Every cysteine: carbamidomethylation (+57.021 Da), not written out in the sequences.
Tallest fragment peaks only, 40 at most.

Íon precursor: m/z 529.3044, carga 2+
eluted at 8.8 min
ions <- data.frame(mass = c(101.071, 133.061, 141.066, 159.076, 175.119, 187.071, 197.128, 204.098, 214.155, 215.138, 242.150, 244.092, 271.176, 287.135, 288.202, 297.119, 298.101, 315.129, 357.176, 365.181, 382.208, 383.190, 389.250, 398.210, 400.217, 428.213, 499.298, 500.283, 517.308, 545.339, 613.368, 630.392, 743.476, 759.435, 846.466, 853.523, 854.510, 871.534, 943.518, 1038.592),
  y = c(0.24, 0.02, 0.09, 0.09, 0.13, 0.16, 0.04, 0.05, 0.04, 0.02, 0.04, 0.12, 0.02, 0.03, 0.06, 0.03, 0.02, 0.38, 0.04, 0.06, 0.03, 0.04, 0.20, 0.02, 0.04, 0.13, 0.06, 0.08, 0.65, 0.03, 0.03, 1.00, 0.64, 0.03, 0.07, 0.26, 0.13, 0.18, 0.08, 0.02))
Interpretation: ADQLIQTLR (very strong, 99%)
Theoretical neutral mass: 1056.5928 Da; Precursor error: +1.4 ppm; Residues whose order the peaks leave open: A1-D2
Peak identities: 630.39 is y5; 517.31 is y4; 743.48 is y6; 315.13 is b3; 853.52 is y7-H2O; 101.07 is Q immonium; 389.25 is y3; 871.53 is y7; 187.07 is b2; 175.12 is y1; 854.51 is y7-NH3; 428.21 is b4; 244.09 is DQ internal; 159.08 is a2; 500.28 is y4-NH3; 499.30 is y4-H2O; 288.20 is y2; 400.22 is a4; 242.15 is QL internal; 214.16 is QL-CO internal; 357.18 is DQL internal; 197.13 is TL-H2O internal; 297.12 is b3-H2O; 613.37 is y5-NH3; 287.14 is a3; 298.10 is b3-NH3; 215.14 is TL internal; 271.18 is y2-NH3

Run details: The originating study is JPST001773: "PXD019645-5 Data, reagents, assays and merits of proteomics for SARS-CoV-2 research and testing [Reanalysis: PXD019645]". Proteins were proteolysed with trypsin. Run on Orbitrap Fusion Lumos.